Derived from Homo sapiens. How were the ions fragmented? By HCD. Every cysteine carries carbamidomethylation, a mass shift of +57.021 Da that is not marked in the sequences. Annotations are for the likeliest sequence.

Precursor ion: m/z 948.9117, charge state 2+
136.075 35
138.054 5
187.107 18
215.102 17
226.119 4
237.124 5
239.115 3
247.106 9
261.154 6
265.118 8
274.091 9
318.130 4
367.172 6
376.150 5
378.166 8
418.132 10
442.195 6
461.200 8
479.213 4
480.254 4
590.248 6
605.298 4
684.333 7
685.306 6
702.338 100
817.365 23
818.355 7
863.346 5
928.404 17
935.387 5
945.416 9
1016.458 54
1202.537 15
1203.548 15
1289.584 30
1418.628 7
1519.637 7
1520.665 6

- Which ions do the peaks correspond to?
  261.154 y2 +NK; 702.338 y6; 817.365 y7 +D; 945.416 y8 +Q; 1016.458 y9 +A; 1202.537 y10 +W; 1289.584 y11 +S; 1418.628 y12 +E; 1519.637 y13 +T; 215.102 b2 +DV; 378.166 b3 +Y; 479.213 b4 +T; 684.333 y6-H2O; 685.306 y6-NH3; 928.404 y8-NH3; 461.200 b4-H2O; 590.248 b5-H2O; 863.346 b7-H2O; 187.107 a2; 237.124 int YT-CO; 247.106 int YT-H2O; 265.118 int YT; 318.130 int TES; 136.075 imm(Y); 1203.548 y10 iso1

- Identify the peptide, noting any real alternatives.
  DVYTESWAQDPSQENK (99%)

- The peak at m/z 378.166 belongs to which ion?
  The peak at m/z 378.166 is b3: the first 3 residues (DVY), charge 1+.

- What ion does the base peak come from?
  The signal at m/z 702.338 is annotated y6: the last 6 residues (PSQENK), charge 1+.

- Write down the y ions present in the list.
  y2, y6, y7, y8, y9, y10, y11, y12 and y13.